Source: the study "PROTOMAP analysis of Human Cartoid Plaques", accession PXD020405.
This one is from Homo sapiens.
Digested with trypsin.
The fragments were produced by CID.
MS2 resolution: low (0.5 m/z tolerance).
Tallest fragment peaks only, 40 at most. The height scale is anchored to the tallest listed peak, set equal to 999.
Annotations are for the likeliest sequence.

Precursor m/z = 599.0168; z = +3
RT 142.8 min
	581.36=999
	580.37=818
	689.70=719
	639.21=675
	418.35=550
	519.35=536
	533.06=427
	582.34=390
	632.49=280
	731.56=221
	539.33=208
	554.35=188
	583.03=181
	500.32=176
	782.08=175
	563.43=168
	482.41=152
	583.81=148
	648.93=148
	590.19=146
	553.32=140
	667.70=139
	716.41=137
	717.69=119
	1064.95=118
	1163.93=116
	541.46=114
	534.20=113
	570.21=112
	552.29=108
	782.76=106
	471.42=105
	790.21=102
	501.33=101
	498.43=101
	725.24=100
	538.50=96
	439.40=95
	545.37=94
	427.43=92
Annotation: 418.35 [y3] | 519.35 [y4] | 632.49 [y5] | 731.56 [y6] | 500.32 [b5] | 533.06 [b10(2+)] | 1163.93 [b11] | 639.21 [b12(2+)] | 689.70 [b13(2+)] | 725.24 [b14(2+)] | 717.69 [y13-H2O(2+)] | 782.08 [y14-H2O(2+)] | 482.41 [b5-H2O]
Peptide call: ITEGVPQLLIVLTAD(cam)R
Reliability: uncertain
Measured neutral mass: 1794.029 Da